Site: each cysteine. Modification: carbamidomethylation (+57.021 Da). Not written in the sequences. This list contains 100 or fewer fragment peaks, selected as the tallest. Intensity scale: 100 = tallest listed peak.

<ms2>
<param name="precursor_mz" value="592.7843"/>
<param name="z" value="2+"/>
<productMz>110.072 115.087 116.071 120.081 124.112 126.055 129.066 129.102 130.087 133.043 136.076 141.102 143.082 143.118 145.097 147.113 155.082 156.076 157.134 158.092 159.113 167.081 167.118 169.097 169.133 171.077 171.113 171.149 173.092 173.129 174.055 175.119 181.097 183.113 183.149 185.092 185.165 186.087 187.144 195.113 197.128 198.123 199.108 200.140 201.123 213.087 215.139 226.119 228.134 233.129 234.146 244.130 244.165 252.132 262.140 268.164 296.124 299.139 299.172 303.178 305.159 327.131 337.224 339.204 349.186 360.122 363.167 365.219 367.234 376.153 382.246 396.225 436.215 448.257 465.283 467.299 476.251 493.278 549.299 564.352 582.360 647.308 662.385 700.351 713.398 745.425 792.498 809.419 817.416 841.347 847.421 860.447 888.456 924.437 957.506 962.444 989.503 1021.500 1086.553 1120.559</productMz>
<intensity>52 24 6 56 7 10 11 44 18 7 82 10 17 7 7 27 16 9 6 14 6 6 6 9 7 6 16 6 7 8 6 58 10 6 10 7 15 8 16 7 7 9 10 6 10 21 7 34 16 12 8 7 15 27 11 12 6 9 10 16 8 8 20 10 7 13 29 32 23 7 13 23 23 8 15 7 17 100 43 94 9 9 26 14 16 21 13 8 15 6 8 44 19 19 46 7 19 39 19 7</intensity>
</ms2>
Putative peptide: YPDM(ox)ILSSSR (0.99)
Monoisotopic mass: 1183.5543 Da | Explained intensity: 25% | Bond coverage: 8 of 9 | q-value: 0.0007 | Species: Spodoptera frugiperda | Precursor neutral mass: 1183.554 Da
Interpreted peaks: 175.119 (y1), 349.186 (y3), 436.215 (y4), 549.299 (y5), 662.385 (y6), 809.419 (y7), 924.437 (y8), 1021.500 (y9), 376.153 (b3), 158.092 (y1-NH3), 745.425 (y7-CH4SO), 860.447 (y8-CH4SO), 957.506 (y9-CH4SO), 233.129 (a2), 136.076 (Y immonium)

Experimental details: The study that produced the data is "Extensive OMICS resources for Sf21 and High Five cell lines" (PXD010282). The study's record names Spodoptera frugiperda and Trichoplusia ni. Sample conditions: strain: Sf21; material: cells; extract: tryptic peptides, high pH reversed-phase prefractionated; method: MaxQuant Andromeda peak list, HCD FTMS. The proteins had been digested by trypsin. Charge deconvolution was applied to those fragments whose charge was readable.